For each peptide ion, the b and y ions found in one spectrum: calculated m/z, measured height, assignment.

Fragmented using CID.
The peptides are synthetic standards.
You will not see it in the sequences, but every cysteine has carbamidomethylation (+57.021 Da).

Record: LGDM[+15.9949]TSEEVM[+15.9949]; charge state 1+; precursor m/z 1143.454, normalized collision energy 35
433.1751 ... 20 (b4)
523.2068 ... 20 (y4)
534.2228 ... 20 (b5)
610.2389 ... 20 (y5)
621.2549 ... 10 (b6)
711.2866 ... 40 (y6)
750.2974 ... 80 (b7)
858.3220 ... 30 (y7)
879.3400 ... 320 (b8)
973.3489 ... 30 (y8)
978.4084 ... 1000 (b9)
1030.3704 ... 20 (y9)

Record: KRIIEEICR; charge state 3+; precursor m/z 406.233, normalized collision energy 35
168.0784 ... 20 (y2^2)
175.1190 ... 220 (y1)
199.6473 ... 50 (b3^2)
224.6205 ... 130 (y3^2)
256.1894 ... 40 (b4^2)
285.2033 ... 30 (b2)
289.1418 ... 40 (y4^2)
320.7107 ... 100 (b5^2)
335.1496 ... 1000 (y2)
353.6631 ... 90 (y5^2)
385.2320 ... 310 (b6^2)
398.2874 ... 70 (b3)
410.2051 ... 30 (y6^2)
441.7740 ... 100 (b7^2)
448.2337 ... 890 (y3)
466.7471 ... 60 (y7^2)
511.3715 ... 80 (b4)
521.7893 ... 30 (b8^2)
544.7977 ... 270 (y8^2)
577.2762 ... 790 (y4)
640.4141 ... 60 (b5)
706.3188 ... 250 (y5)
769.4567 ... 40 (b6)

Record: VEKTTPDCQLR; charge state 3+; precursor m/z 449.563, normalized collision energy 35
175.1190 ... 40 (y1)
229.1183 ... 130 (b2)
280.1579 ... 10 (b5^2)
288.2030 ... 100 (y2)
357.2133 ... 50 (b3)
386.1978 ... 160 (b7^2)
394.6896 ... 470 (y6^2)
416.2616 ... 120 (y3)
458.2609 ... 10 (b4)
466.2131 ... 20 (b8^2)
495.7373 ... 230 (y8^2)
530.2424 ... 50 (b9^2)
559.7848 ... 1000 (y9^2)
576.2922 ... 200 (y4)
624.3061 ... 710 (y10^2)
691.3192 ... 60 (y5)
771.3883 ... 30 (b7)
788.3719 ... 30 (y6)
990.4673 ... 20 (y8)

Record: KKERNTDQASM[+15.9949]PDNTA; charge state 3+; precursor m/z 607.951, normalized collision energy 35
191.1026 ... 28 (y2)
436.7329 ... 417 (b7^2)
500.7621 ... 111 (b8^2)
517.2253 ... 250 (y5)
536.2807 ... 139 (b9^2)
579.7968 ... 56 (b10^2)
653.3145 ... 1000 (b11^2)
701.8408 ... 28 (b12^2)
751.2927 ... 28 (y7)
759.3543 ... 583 (b13^2)
816.3757 ... 1000 (b14^2)
847.3759 ... 28 (y15^2)
866.8996 ... 56 (b15^2)
950.3884 ... 56 (y9)

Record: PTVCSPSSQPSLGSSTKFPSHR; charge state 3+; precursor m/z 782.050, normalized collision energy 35
298.1761 ... 20 (b3)
322.1692 ... 20 (y5^2)
386.2166 ... 20 (y6^2)
436.7405 ... 40 (y7^2)
458.2068 ... 40 (b4)
480.2565 ... 20 (y8^2)
496.2627 ... 110 (y4)
523.7725 ... 30 (y9^2)
545.2388 ... 60 (b5)
552.2833 ... 60 (y10^2)
608.8253 ... 40 (y11^2)
642.2916 ... 70 (b6)
643.3311 ... 160 (y5)
652.3413 ... 70 (y12^2)
700.8677 ... 360 (y13^2)
729.3236 ... 90 (b7)
764.8970 ... 150 (y14^2)
771.4260 ... 70 (y6)
808.4130 ... 60 (y15^2)
816.3557 ... 30 (b8)
851.4092 ... 60 (b17^2)
872.4737 ... 30 (y7)
900.4554 ... 1000 (y17^2)
924.9435 ... 20 (b18^2)
944.4142 ... 700 (b9)
959.5057 ... 40 (y8)
973.4698 ... 30 (b19^2)
1023.9867 ... 810 (y19^2)
1041.4669 ... 40 (b10)
1046.5377 ... 30 (y9)
1073.5209 ... 350 (y20^2)
1085.5153 ... 50 (b21^2)
1103.5592 ... 90 (y10)
1124.0448 ... 80 (y21^2)
1128.4990 ... 70 (b11)
1241.5830 ... 20 (b12)
1303.6753 ... 20 (y12)
1400.7281 ... 40 (y13)

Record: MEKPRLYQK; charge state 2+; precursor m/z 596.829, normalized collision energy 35
261.0904 ... 80 (b2)
275.1714 ... 50 (y2)
276.1630 ... 10 (y4^2)
354.2136 ... 10 (y5^2)
389.1853 ... 30 (b3)
402.7400 ... 120 (y6^2)
438.2347 ... 70 (y3)
459.7469 ... 30 (b7^2)
466.7874 ... 1000 (y7^2)
486.2381 ... 10 (b4)
523.7762 ... 250 (b8^2)
531.3087 ... 120 (y8^2)
551.3188 ... 150 (y4)
642.3392 ... 40 (b5)
707.4199 ... 30 (y5)
755.4233 ... 80 (b6)
804.4727 ... 870 (y6)
918.4866 ... 200 (b7)
932.5676 ... 150 (y7)
1046.5452 ... 350 (b8)
1061.6102 ... 30 (y8)